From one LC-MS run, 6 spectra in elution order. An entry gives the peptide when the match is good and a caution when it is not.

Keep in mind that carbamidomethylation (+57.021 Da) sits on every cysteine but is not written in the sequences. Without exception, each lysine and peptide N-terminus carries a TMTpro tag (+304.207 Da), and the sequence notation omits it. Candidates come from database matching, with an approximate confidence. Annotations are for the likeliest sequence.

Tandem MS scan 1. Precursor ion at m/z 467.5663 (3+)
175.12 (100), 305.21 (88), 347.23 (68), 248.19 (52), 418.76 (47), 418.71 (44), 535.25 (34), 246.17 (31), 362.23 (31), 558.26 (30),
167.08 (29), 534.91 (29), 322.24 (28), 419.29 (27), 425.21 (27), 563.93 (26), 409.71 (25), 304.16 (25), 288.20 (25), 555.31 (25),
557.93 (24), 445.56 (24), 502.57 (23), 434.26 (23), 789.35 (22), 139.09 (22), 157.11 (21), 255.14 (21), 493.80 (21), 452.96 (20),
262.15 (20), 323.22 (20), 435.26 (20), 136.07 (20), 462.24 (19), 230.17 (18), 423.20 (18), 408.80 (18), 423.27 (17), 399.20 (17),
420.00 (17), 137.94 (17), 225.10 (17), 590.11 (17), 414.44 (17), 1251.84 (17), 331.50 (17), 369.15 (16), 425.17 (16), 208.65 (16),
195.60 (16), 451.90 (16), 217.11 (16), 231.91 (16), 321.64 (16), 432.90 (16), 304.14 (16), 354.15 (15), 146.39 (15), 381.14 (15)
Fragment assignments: no assignments
Shortlist: no reliable match

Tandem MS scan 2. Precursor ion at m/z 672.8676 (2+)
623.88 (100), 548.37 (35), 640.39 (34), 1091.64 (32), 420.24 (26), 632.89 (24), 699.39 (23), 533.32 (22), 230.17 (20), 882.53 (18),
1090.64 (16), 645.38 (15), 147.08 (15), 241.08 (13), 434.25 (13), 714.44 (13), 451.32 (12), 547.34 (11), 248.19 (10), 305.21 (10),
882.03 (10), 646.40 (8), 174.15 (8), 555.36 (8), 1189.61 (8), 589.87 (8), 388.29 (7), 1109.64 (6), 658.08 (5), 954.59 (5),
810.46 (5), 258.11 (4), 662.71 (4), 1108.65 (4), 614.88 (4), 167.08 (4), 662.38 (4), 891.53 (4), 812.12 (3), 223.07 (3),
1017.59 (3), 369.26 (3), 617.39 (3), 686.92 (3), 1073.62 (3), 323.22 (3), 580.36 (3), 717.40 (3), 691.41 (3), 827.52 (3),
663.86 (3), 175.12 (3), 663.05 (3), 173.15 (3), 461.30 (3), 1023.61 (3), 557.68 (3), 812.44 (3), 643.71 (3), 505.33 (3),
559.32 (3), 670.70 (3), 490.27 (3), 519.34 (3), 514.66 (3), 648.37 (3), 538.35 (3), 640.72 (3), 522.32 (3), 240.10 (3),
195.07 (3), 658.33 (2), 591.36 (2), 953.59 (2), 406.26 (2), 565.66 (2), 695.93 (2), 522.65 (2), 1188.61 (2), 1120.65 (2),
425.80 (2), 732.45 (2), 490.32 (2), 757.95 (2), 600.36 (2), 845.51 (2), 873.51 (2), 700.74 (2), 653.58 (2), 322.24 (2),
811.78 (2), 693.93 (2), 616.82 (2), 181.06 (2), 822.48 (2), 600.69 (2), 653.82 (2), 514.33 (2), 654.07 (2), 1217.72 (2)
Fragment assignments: no assignments
Shortlist: unidentified

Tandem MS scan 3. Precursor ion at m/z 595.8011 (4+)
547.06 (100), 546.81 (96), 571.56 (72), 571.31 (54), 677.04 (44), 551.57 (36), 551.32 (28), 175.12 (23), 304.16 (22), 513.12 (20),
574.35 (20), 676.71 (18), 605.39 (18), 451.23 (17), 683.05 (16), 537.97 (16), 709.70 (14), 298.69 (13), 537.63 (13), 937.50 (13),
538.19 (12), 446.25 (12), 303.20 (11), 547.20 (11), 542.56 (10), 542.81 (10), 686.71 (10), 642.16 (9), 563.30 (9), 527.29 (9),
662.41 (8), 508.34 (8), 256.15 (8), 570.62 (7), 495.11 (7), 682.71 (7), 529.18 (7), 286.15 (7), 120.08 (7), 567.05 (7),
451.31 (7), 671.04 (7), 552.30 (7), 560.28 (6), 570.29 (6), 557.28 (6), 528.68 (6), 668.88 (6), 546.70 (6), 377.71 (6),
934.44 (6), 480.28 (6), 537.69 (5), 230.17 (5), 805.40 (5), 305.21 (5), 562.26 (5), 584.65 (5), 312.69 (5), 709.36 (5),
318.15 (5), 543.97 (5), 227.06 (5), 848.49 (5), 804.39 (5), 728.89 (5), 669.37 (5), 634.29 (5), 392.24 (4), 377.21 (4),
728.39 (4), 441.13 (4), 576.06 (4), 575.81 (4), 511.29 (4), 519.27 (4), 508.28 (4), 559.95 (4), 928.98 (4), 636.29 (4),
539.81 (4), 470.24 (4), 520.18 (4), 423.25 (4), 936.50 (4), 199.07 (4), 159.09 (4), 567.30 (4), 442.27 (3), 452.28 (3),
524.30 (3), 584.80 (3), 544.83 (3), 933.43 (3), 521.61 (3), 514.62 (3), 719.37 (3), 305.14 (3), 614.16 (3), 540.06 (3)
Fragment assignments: 451.31: y1+ +K; 508.34: y2+ +G; 605.39: y3+ +P; 303.20: y3++; 662.41: y4+ +G; 848.49: y5+ +W; 570.29: y11+++; 392.24: b1+ +S; 574.35: b3-H3PO4+; 571.31: precursor-H3PO4++++; 120.08: imm F; 159.09: imm W; 305.21: intact tag; 570.62: y11+++ isotope; 571.56: precursor-H3PO4++++ isotope
Shortlist:
  SLS[+79.9663]PFRRHS[+79.9663]WGPGK [fair]

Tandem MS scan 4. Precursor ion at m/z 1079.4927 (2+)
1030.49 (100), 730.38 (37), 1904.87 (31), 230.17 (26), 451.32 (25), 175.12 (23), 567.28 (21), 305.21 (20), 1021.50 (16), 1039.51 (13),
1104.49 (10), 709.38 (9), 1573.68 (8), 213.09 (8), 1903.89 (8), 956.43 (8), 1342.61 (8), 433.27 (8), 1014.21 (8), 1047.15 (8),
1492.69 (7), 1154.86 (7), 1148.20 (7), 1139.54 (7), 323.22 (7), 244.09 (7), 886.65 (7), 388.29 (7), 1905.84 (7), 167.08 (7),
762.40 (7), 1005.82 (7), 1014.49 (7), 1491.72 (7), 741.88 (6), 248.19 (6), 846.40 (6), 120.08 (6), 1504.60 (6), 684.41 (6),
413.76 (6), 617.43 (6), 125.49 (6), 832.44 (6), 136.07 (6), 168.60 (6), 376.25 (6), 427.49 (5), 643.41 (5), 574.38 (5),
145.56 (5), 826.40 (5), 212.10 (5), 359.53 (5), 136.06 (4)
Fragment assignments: no assignments
Shortlist: no peptide assigned

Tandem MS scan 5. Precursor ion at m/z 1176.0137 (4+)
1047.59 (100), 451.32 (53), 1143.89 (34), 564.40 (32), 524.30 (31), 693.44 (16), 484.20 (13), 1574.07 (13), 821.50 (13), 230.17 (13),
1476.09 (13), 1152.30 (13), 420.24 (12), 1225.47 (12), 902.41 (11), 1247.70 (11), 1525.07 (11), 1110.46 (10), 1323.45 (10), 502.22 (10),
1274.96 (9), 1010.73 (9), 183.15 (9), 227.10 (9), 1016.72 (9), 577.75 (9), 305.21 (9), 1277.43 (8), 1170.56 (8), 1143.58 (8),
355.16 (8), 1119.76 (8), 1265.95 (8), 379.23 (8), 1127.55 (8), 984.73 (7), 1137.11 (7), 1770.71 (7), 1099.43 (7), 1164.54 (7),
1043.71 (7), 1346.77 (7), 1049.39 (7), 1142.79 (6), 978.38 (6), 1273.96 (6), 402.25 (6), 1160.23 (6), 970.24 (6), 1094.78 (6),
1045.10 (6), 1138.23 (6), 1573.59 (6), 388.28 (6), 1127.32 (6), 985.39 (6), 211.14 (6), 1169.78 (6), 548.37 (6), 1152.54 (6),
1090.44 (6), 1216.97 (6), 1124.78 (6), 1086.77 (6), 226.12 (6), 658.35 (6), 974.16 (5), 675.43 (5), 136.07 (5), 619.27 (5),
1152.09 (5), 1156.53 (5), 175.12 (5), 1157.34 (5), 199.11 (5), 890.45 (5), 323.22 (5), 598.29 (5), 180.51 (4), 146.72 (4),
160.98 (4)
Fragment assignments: no assignments
Shortlist: not identified

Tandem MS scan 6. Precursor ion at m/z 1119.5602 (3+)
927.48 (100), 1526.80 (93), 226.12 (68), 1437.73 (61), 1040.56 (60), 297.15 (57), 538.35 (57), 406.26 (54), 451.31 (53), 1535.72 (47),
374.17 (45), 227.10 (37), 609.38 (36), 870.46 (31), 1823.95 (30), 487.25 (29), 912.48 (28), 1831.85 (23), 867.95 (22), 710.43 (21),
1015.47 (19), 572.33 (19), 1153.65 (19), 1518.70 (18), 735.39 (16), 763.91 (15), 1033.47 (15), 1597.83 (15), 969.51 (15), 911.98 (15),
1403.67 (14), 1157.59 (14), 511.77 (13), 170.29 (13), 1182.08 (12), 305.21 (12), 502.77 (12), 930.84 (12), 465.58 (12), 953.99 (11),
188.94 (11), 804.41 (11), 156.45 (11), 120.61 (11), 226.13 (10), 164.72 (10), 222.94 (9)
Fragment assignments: no assignments
Shortlist: no peptide assigned

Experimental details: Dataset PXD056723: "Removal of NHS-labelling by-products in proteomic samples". Species in the dataset: Homo sapiens and Bos taurus. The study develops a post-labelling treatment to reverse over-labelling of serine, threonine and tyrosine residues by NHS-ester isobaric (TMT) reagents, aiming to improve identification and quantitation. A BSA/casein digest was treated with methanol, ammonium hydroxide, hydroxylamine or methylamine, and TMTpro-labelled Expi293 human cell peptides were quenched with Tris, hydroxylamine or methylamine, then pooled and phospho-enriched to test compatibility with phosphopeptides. Recorded for this sample: strain: Expi293; material: cell line tryptic peptides; treatment: pooled quench conditions; extract: phosphopeptide enriched (Zr IMAC); pooled channels: Tris, hydroxylamine, methylamine quench. Peptides were produced with trypsin as the protease. These are HCD spectra acquired on Orbitrap Ascend.